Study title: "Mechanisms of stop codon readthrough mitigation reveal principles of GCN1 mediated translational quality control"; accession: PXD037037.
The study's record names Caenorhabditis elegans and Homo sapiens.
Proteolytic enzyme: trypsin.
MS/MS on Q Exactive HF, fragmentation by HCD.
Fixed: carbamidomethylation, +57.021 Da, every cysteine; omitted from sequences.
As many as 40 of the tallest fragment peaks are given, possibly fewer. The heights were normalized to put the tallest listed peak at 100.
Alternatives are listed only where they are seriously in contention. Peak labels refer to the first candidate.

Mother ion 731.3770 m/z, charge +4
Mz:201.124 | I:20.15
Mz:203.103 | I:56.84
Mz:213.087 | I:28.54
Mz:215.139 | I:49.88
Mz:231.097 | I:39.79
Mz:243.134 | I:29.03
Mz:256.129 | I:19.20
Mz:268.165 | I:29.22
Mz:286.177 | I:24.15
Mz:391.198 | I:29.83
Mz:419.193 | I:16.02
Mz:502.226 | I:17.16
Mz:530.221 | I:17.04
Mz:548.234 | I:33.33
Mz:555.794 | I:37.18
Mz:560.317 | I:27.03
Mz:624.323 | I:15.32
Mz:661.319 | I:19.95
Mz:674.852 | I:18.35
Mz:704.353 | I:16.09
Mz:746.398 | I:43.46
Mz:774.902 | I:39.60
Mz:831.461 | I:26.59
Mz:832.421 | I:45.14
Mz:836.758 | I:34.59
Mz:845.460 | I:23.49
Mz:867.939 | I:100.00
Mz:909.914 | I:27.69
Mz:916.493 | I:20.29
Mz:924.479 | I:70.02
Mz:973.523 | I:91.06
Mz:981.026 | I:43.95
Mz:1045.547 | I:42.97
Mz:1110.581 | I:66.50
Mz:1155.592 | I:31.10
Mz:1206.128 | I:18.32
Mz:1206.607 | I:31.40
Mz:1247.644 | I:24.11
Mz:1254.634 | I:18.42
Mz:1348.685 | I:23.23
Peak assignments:
mz,ion
201.124,int. SI
203.103,int. TE-CO
213.087,int. TE-H2O
215.139,int. IT
231.097,int. TE
243.134,int. EL
256.129,int. PTG
268.165,b3-H2O+
286.177,b3+
419.193,int. PTGY
548.234,int. PTGYE
555.794,y10++
560.317,y5+
624.323,y11++
661.319,int. PTGYEL
674.852,y12++
746.398,y6+
774.902,y14++
832.421,y15++
836.758,y23+++
845.460,y7+
867.939,y16++
916.493,y8+
924.479,y17++
973.523,y9+
981.026,y18++
1045.547,y19++
1110.581,y10+
1155.592,y21++
1206.128,y22++
1247.644,y11+
1254.634,y23++
1348.685,y12+
Possible identities:
* AITEPTGYELLADSITHHGAVWTANVR	very high
Monoisotopic mass: 2921.4672 Da
Precursor error: +4.0 ppm
Bond coverage: 18 of 26
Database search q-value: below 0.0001
Protein: Glucosidase II subunit alpha (aagr-3, Q9U3F8)
Protein positions: 42-68
Measured neutral mass: 2921.479 Da
Order not fixed by the main ion series: A1-T3, G7-Y8, S14-I15, T23-R27